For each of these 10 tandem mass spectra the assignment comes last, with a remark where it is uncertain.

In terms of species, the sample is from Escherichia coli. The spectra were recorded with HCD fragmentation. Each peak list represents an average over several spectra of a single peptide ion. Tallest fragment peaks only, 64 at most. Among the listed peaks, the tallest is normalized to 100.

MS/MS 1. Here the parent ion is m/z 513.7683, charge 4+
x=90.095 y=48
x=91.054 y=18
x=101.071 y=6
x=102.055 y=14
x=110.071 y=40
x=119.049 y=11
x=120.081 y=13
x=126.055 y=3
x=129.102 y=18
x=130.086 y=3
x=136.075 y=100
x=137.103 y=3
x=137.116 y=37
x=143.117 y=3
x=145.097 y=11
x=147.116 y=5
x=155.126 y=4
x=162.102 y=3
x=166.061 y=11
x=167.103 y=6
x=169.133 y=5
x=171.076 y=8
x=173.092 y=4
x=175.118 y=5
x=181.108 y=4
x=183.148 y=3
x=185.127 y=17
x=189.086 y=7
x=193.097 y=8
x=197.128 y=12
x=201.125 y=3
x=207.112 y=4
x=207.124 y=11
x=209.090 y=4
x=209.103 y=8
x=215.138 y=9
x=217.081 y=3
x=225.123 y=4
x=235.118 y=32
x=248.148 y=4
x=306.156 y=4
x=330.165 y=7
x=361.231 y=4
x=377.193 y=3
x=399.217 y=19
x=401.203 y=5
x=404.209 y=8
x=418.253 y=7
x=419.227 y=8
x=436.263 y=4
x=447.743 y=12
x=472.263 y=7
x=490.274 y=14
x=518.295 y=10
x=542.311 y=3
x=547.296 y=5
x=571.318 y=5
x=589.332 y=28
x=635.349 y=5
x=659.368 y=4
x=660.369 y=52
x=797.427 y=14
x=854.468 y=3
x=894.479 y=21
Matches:
* ELK[Label:13C(6)15N(2)]ELGYTSEPHAAVAYR[Label:13C(6)15N(4)] (highly likely, 90%)
Species: Escherichia coli
Order taken from the database: E1-E10, A16-Y17
Fragment matches:
102.055 a1
110.071 H immonium
136.075 Y immonium
171.076 internal-TS-H2O
181.108 internal-HA-CO
185.127 y1
189.086 internal-TS
207.124 internal-PH-CO
209.103 internal-HA
215.138 a2
217.081 internal-SE
225.123 b2-H2O
235.118 internal-PH
306.156 internal-PHA
361.231 b3-H2O
377.193 internal-PHAA
399.217 y7++
419.227 y3
436.263 internal-K[Label:13C(6)15N(2)]ELG
447.743 y8++
490.274 b4-H2O
518.295 y4
547.296 internal-PHAAVA
589.332 y5
660.369 y6
797.427 y7
894.479 y8

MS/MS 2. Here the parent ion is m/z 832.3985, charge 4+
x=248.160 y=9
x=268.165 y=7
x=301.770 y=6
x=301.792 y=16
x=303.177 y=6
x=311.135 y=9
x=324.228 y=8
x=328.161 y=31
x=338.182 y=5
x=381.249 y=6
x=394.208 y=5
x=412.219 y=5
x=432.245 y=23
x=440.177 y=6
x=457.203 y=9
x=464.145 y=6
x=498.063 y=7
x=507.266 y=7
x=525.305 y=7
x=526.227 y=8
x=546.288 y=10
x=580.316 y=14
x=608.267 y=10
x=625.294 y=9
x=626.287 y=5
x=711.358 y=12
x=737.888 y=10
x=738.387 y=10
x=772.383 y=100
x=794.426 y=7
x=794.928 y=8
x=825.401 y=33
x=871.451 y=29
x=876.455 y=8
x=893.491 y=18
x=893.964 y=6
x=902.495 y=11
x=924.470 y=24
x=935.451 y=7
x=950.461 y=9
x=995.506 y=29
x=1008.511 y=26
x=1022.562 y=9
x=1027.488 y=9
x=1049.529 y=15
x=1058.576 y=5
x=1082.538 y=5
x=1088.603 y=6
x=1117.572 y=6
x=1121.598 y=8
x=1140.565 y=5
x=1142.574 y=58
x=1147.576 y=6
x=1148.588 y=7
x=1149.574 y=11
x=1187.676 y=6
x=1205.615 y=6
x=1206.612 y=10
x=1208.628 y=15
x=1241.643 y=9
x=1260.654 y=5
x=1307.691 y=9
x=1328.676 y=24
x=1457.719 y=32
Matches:
* GNAT[Phospho]QVQHLSDLLNM[Oxidation]SDVVSLHVPENPSTK (about even, 50%)
* GNATQVQHLS[Phospho]DLLNM[Oxidation]SDVVSLHVPENPSTK (about even, 40%)
* another sequence or form (less likely, 10%)
Species: Escherichia coli
Fragment matches under the best match:
248.160 y2
338.182 internal-HLS
432.245 y4
464.145 internal-NM[Oxidation]SD
546.288 y5
626.287 internal-PENPST
772.383 y7
871.451 y8
935.451 y17++
1008.511 y9
1117.572 y21-CH4SO++
1121.598 y10
1140.565 y21-H2O++
1149.574 y21++
1208.628 y11
1307.691 y12

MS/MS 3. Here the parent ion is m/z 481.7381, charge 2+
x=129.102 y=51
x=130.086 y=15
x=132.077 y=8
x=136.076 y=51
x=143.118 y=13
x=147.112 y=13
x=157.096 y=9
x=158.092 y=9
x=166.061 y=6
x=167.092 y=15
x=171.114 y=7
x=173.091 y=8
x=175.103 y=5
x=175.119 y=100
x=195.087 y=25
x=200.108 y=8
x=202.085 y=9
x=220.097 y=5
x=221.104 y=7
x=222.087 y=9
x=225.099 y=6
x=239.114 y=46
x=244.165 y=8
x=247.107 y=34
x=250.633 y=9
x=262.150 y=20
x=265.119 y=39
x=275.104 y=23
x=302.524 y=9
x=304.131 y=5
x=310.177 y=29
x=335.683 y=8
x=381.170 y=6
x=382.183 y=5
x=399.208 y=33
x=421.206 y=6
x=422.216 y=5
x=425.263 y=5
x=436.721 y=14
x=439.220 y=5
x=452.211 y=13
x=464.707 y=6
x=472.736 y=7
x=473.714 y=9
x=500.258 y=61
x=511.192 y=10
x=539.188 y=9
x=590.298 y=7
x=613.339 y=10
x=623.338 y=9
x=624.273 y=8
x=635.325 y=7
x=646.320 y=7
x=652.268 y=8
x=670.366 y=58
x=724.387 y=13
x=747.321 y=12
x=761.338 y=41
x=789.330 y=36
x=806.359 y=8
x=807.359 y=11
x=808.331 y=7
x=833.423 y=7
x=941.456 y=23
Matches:
* EYGLTHSR (almost certain, 99%)
Order taken from the database: none
Fragment matches:
136.076 Y immonium
143.118 internal-GL-CO
158.092 y1-NH3
171.114 internal-GL
175.119 y1
221.104 internal-TH-H2O
225.099 internal-HS
239.114 internal-TH
250.633 y4++
262.150 y2
265.119 a2
275.104 b2-H2O
335.683 y6++
382.183 y3-NH3
399.208 y3
472.736 prec-H2O++
500.258 y4
613.339 y5
670.366 y6
833.423 y7

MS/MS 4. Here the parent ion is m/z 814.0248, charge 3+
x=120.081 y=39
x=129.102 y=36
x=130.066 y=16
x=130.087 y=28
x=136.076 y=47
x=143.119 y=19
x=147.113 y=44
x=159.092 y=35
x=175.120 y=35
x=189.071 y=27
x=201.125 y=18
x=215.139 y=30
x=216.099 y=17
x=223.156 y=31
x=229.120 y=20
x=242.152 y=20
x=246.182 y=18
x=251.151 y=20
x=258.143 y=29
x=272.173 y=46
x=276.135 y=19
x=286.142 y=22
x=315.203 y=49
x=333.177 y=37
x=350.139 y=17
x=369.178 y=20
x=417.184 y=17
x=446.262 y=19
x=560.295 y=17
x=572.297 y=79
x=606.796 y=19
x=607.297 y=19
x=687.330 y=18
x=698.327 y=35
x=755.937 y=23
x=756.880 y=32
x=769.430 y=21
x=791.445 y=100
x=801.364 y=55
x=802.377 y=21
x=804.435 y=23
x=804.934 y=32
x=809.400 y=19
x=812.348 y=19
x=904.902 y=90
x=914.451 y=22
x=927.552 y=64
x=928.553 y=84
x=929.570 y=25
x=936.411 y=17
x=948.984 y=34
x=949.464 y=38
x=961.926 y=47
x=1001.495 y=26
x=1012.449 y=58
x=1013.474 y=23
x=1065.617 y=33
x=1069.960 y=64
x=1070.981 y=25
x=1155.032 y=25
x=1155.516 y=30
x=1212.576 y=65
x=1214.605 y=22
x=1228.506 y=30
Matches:
* MGIDTNPANYEPNSINDNWPR with a sodium ion in place of a proton (+21.982 Da); the site is not settled (almost certain, 99%)
Species: Escherichia coli
Fragment matches:
136.076 Y immonium
159.092 W immonium
175.120 y1
189.071 b2
272.173 y2
286.142 internal-GID
417.184 b4
572.297 y4
606.796 y10++
607.297 y10++ M+1
687.330 y5
801.364 y6
802.377 y6 M+1
812.348 y13-NH3++
904.902 y15++
914.451 y7
961.926 y16++
1001.495 y8
1012.449 y17++
1069.960 y18++
1155.032 y20++
1155.516 y20++ M+1
1212.576 y10
1228.506 b11

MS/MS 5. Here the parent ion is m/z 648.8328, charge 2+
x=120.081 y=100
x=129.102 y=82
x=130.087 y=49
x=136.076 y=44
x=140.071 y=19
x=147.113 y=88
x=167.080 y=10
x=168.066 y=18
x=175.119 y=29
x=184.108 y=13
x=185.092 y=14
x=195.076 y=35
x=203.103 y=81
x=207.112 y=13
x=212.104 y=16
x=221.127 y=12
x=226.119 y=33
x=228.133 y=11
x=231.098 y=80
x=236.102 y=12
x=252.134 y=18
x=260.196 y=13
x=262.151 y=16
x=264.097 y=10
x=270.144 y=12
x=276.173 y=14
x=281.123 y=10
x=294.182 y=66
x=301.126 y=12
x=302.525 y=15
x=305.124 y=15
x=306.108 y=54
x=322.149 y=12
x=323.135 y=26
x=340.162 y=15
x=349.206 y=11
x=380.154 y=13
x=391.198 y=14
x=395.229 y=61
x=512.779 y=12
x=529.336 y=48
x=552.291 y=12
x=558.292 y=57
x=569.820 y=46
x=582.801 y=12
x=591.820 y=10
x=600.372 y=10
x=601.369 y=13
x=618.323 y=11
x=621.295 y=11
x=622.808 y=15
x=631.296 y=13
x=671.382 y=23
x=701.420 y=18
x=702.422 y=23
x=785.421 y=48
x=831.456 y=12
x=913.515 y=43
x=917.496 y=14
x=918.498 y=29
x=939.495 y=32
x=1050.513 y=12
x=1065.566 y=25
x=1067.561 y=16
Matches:
* NPQK[Carboxy]NLYTFK (almost certain, 99%)
Species: Escherichia coli
Order taken from the database: N1-P2
Fragment matches:
120.081 F immonium
129.102 y1-H2O
130.087 y1-NH3
136.076 Y immonium
147.113 y1
184.108 a2
195.076 b2-NH3
212.104 b2
226.119 internal-PQ
228.133 internal-NL
276.173 y2-H2O
294.182 y2
322.149 b3-H2O
323.135 b3-NH3
340.162 b3
391.198 internal-NLY
395.229 y3
558.292 y4
671.382 y5
785.421 y6
939.495 y7-H2O
1067.561 y8-H2O

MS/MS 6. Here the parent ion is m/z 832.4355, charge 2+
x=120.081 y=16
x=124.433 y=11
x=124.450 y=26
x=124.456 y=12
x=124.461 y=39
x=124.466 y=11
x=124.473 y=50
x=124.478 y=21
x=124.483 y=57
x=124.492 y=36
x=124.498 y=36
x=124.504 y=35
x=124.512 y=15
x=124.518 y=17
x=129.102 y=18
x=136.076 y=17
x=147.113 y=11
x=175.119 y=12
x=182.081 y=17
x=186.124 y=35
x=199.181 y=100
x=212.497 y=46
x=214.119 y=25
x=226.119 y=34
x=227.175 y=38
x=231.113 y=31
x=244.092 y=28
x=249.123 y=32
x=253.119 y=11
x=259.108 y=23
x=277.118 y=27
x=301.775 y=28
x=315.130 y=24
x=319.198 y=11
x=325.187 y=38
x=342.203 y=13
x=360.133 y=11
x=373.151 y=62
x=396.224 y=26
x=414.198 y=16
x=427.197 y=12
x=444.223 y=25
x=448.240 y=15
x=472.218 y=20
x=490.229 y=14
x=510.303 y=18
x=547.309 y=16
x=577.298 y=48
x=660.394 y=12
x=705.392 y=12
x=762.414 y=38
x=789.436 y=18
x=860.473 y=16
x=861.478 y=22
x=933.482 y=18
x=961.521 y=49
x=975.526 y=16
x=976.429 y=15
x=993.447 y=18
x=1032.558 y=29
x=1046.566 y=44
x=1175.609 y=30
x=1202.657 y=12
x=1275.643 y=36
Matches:
* [Hex]-LIDQATAEIVETAK (highly likely, 90%)
Species: Escherichia coli
Order taken from the database: L1-I2, D3-Q4, T12-A13
Fragment matches:
129.102 y1-H2O
147.113 y1
319.198 y3
448.240 y4
547.309 y5
660.394 y6
789.436 y7
860.473 y8
961.521 y9
1032.558 y10
1275.643 y12

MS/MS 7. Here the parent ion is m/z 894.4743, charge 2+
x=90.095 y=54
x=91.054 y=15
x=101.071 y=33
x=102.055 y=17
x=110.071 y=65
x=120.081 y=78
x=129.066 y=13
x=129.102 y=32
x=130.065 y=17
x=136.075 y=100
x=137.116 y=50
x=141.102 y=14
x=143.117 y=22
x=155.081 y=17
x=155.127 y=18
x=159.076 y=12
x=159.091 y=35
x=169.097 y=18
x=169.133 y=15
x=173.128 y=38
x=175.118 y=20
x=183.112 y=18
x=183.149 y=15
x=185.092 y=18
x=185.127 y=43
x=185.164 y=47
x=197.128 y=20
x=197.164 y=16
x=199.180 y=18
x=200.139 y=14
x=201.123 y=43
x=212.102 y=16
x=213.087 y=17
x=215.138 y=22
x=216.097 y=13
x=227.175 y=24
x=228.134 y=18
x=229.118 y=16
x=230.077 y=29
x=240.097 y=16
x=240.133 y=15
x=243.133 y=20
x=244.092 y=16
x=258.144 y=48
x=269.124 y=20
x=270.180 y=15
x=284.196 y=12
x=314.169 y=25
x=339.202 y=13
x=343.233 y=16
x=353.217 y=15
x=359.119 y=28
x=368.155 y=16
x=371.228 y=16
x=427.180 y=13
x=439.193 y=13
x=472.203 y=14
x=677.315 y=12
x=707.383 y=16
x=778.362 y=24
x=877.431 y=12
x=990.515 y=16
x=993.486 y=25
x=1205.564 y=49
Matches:
* SIGLVIPDLENTSYTR[Label:13C(6)15N(4)] (highly likely, 90%)
Species: Escherichia coli
Order taken from the database: S1-I2, V5-I6, P7-D8, L9-T15
Fragment matches:
102.055 E immonium
136.075 Y immonium
173.128 a2
183.112 b2-H2O
185.127 y1
201.123 b2
240.133 b3-H2O
258.144 b3
270.180 internal-GLV
284.196 internal-IGL
343.233 a4
353.217 b4-H2O
371.228 b4
472.203 internal-DLEN
993.486 y8
1205.564 y10

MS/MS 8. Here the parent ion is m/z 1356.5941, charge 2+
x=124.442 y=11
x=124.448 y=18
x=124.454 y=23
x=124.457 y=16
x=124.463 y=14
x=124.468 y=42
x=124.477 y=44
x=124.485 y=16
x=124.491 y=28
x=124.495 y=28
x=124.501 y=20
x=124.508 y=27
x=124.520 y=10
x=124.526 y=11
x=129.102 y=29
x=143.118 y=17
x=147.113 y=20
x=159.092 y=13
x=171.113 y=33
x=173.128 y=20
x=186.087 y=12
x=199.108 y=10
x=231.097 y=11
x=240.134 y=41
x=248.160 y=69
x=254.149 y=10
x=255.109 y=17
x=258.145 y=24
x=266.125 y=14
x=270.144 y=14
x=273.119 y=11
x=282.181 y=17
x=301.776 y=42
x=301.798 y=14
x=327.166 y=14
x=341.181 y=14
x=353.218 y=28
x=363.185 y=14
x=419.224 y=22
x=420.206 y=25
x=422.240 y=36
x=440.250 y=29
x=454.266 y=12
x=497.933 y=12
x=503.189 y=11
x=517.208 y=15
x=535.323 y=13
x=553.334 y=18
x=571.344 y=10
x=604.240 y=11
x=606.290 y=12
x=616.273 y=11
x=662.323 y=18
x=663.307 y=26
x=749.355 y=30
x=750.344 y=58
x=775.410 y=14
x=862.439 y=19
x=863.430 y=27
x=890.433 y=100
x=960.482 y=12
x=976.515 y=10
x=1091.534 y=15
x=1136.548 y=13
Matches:
* VASISLPTSCAS[Phospho]AGT[Phospho]QCLISGWGNTK (about even, 40%)
* VASISLPT[Phospho]SCASAGT[Phospho]QCLISGWGNTK (less likely, 20%)
* VASISLPTS[Phospho]CASAGT[Phospho]QCLISGWGNTK (less likely, 15%)
* another sequence or form (less likely, 25%)
Fragment matches under the best match:
129.102 y1-H2O
143.118 a2
147.113 y1
159.092 W immonium
171.113 b2
240.134 b3-H2O
248.160 y2
255.109 internal-GNT-H2O
258.145 b3
273.119 internal-GNT
353.218 b4-H2O
419.224 y4
440.250 b5-H2O
553.334 b6-H2O
571.344 b6
662.323 y6
749.355 y7
862.439 y8

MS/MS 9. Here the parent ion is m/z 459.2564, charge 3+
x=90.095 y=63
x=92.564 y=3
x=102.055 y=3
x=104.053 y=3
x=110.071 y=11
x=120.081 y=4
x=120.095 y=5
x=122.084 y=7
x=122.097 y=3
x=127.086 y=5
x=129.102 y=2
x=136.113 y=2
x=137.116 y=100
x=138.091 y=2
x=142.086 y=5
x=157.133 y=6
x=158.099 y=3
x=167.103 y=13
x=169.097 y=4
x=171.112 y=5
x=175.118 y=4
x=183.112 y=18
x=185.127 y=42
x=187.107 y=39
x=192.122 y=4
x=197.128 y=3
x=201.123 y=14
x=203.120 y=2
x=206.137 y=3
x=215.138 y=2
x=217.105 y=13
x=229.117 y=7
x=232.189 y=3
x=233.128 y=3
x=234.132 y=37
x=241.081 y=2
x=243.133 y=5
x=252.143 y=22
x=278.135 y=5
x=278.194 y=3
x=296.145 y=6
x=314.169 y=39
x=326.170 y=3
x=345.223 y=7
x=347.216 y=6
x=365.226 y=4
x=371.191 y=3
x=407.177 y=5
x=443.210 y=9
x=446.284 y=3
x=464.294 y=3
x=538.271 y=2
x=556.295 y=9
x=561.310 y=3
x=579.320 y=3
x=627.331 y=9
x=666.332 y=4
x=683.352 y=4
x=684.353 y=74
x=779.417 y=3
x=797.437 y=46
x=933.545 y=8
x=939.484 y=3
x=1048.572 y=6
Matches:
* LDVDK[Label:13C(6)15N(2)]LGALEER[Label:13C(6)15N(4)] (almost certain, 99%)
Species: Escherichia coli
Order taken from the database: L1-D2
Fragment matches:
102.055 E immonium
185.127 y1
201.123 a2
229.117 b2
314.169 y2
365.226 internal-DK[Label:13C(6)15N(2)]L
371.191 internal-GALE
443.210 b4
464.294 internal-VDK[Label:13C(6)15N(2)]L
556.295 y4
561.310 b5-H2O
579.320 b5
627.331 y5
684.353 y6
797.437 y7
933.545 b9
1048.572 y9

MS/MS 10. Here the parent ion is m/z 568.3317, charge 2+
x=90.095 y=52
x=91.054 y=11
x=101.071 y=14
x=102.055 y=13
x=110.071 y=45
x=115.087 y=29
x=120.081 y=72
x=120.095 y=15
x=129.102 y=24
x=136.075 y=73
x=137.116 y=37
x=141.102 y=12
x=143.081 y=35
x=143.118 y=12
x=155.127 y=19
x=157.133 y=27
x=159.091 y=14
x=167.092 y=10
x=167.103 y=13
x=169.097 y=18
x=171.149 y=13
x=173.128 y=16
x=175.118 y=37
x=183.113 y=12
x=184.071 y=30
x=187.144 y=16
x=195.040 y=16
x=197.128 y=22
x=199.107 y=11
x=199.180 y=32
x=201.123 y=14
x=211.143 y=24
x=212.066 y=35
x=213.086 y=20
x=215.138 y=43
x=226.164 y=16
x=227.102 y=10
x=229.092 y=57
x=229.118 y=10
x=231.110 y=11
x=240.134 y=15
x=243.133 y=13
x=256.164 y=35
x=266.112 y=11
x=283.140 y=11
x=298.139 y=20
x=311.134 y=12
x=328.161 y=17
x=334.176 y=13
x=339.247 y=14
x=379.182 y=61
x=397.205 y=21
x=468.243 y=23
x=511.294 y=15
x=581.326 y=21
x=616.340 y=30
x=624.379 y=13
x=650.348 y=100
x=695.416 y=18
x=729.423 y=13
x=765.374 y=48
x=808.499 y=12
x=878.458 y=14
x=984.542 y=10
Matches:
* NNVLALGDLAK[Label:13C(6)15N(2)] (highly likely, 90%)
Species: Escherichia coli
Order taken from the database: G7-D8
Fragment matches:
137.116 y1-H2O
155.127 y1
212.066 b2-NH3
226.164 y2
229.092 b2
311.134 b3-NH3
328.161 b3
339.247 y3
511.294 y5
624.379 y6
695.416 y7
808.499 y8